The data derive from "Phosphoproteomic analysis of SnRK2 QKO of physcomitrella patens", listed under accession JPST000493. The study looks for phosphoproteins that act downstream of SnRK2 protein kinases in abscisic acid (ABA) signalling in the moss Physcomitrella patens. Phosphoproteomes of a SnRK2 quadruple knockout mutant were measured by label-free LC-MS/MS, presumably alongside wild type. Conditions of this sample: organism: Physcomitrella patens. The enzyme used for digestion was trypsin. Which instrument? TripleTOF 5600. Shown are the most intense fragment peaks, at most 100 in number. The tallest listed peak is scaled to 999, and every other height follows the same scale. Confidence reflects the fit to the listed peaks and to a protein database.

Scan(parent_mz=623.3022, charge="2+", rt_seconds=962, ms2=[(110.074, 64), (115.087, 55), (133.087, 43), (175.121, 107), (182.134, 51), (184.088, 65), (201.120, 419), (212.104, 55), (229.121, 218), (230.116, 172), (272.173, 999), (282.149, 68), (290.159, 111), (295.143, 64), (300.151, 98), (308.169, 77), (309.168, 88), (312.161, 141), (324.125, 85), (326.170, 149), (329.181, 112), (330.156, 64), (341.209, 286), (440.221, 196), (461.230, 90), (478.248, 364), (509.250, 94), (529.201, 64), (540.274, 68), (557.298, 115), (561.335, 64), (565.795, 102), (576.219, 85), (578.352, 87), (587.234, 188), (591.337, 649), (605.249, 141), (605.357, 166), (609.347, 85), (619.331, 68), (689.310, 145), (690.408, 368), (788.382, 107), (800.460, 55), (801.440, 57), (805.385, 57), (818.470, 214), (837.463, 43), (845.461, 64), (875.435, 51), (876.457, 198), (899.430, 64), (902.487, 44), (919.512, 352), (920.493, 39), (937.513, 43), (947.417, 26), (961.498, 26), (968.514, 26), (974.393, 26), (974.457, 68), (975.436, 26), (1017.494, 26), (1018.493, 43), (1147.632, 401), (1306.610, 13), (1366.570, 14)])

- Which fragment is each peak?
  y1 +R at 175.12; y2 +P at 272.17; y4 +HS[Phospho] at 576.22; y5 +L at 689.31; y6 +V at 788.38; y8 +TQ at 1017.49; y8^2+ at 509.25; y9^2+ +L at 565.80; b2 +DL at 229.12; b5 +TQV at 557.30; b8 +LHS[Phospho] at 974.46; y4-H3PO4 at 478.25; y5-H3PO4 at 591.34; y6-H3PO4 at 690.41; y7-H3PO4 at 818.47; y7-NH3 at 899.43; y8-H3PO4 at 919.51; b3-H2O at 312.16; b4-H2O at 440.22; b5-NH3 at 540.27; b8-H3PO4 at 876.46; a2 at 201.12; internal TQ-H2O at 212.10; internal TQ at 230.12; internal TQV at 329.18; imm. H at 110.07

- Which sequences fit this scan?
  DLTQVLHS[Phospho]PR
Probability correct: 99%

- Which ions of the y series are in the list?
  y1, y2, y4, y5, y6, y8 and y9.

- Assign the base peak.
  At m/z 272.173: y2, corresponding to the last 2 residues (PR), charge 1+.

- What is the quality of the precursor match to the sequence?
  Theoretical m/z = 623.3030, thus error = -1.3 ppm.